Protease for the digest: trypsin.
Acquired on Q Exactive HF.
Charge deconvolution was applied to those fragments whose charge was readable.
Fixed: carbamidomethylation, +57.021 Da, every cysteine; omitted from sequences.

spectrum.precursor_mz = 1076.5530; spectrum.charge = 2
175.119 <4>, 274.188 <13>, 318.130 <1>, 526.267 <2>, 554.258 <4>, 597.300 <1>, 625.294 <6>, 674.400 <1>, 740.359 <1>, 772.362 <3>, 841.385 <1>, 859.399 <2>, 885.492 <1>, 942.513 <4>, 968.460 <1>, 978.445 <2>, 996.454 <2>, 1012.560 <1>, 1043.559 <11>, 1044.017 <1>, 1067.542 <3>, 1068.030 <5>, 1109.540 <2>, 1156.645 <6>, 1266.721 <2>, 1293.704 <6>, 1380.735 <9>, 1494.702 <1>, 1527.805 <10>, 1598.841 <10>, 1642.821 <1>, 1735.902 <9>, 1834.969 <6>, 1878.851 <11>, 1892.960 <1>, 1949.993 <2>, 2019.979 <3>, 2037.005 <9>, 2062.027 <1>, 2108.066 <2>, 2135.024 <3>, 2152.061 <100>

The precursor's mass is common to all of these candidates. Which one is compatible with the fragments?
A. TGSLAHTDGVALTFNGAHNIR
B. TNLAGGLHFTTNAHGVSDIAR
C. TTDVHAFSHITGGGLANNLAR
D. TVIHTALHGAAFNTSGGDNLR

(C)
Matched b and y ions by option: 1 for A, 1 for B, 19 for C and 1 for D.

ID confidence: 0.99
Matched peaks:
- y1, 175.119
- b3, 318.130
- a5, 526.267
- b5, 554.258
- a6, 597.300
- b6, 625.294
- b7, 772.362
- b8-H2O, 841.385
- b8, 859.399
- y9, 885.492
- y10, 942.513
- a9, 968.460
- b9-H2O, 978.445
- b9, 996.454
- y11, 1043.559
- p-H2O(2+), 1067.542
- p-NH3(2+), 1068.030
- b10, 1109.540
- y12, 1156.645
- y13, 1293.704
- y14, 1380.735
- y15, 1527.805
- y16, 1598.841
- y17, 1735.902
- y18, 1834.969
- y19, 1949.993